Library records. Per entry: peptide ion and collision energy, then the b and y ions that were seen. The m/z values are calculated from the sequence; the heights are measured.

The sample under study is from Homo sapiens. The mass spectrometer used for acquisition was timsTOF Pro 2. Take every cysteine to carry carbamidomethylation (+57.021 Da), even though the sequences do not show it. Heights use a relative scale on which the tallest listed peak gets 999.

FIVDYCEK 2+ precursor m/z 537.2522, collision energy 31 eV
436.186  120 y3
599.249  414 y4
714.276  915 y5
813.345  999 y6
926.429  246 y7

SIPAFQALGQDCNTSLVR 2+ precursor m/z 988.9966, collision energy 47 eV
387.271  389 y3
474.303  526 y4
575.351  999 y5
715.377  449 b7
849.425  437 y7
964.452  562 y8
1013.541  520 b10
1092.510  766 y9
1149.532  269 y10
1262.616  586 y11
1333.653  365 y12
1461.711  389 y13

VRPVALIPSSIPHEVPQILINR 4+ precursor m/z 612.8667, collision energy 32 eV
402.246  355 y3
423.782  669 b8++
452.298  363 b4
510.814  590 b10++
515.330  503 y4
523.335  607 b5
567.356  37 b11++
609.851  999 y10++
628.414  277 y5
636.419  945 b6
658.378  405 y11++
748.933  603 b14++
749.503  549 b7
756.473  524 y6
798.467  446 b15++
801.952  136 y14++
850.478  326 y15++
853.525  619 y7
911.023  586 b17++
952.594  124 y8
1081.636  400 y9
1218.695  223 y10
1315.748  264 y11

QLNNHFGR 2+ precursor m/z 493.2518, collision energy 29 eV
379.209  510 y3
516.268  758 y4
630.311  999 y5
744.354  510 y6
811.385  843 b7
857.438  496 y7

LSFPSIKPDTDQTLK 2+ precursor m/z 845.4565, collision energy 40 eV
361.245  312 y3
489.303  549 y4
645.361  537 b6
705.378  456 y6
773.456  593 b7
820.405  830 y7
870.508  999 b8
917.457  937 y8
1045.552  375 y9
1245.668  406 y11
1342.721  462 y12

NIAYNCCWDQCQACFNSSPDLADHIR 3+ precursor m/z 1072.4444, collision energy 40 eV
462.235  916 b4
468.749  595 y8++
512.265  874 y9++
555.781  999 y10++
686.336  307 y12++
736.308  423 b6
896.339  186 b7
945.915  386 y16++
1110.554  400 y10
1240.512  437 y20++
1377.549  84 y22++
1459.081  274 y23++

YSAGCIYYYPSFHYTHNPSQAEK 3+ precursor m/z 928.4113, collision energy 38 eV
251.103  896 b2
347.193  838 y3
379.161  599 b4
539.192  716 b5
652.276  619 b6
659.336  999 y6
773.358  251 y13++
773.379  180 y7
815.339  516 b7
821.884  516 y14++
903.416  921 y15++
978.403  406 b8
984.947  696 y16++
1011.485  606 y9
1066.479  445 y17++
1123.021  748 y18++
1203.036  541 y19++
1267.066  516 y21++

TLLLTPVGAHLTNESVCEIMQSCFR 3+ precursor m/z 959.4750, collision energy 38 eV
328.223  597 b3
414.678  578 y6++
441.307  426 b4
482.218  550 y3
542.355  559 b5
569.250  486 y4
615.757  472 y9++
665.291  439 y10++
697.309  546 y5
738.476  365 b7
828.349  740 y6
830.350  675 y13++
903.975  657 b17++
941.433  356 y7
968.496  402 b18++
1005.945  856 y16++
1025.038  823 b19++
1041.464  481 y17++
1070.476  467 y8
1090.558  721 b20++
1168.035  999 y20++
1217.725  166 b12
1218.559  513 y21++
1230.506  314 y9
1275.101  254 y22++
1329.575  222 y10
1331.643  139 y23++

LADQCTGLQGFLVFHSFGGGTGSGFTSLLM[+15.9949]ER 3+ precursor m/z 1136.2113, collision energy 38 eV
564.281  578 y4
588.245  614 b5
677.365  245 y5
689.292  166 b6
743.354  728 y15++
746.314  375 b7
764.397  630 y6
859.398  645 b8
860.404  401 y17++
887.933  583 b16++
928.933  546 y18++
961.467  151 b17++
987.456  411 b9
989.978  47 b18++
1002.468  479 y19++
1012.513  609 y8
1052.002  603 y20++
1069.535  364 y9
1097.523  734 b21++
1108.544  744 y21++
1126.034  338 b22++
1156.567  645 y10
1169.550  630 b23++
1191.546  276 b11
1210.589  536 y23++
1213.588  234 y11
1271.595  588 b25++
1274.618  557 y24++
1359.671  494 y26++
1403.699  999 b13
1410.195  687 y27++
1490.210  510 y28++
1632.769  224 y16

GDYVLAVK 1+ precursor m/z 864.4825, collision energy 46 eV
246.181  833 y2
336.119  506 b3
430.302  999 y4
548.271  493 b5
619.309  866 b6
718.377  559 b7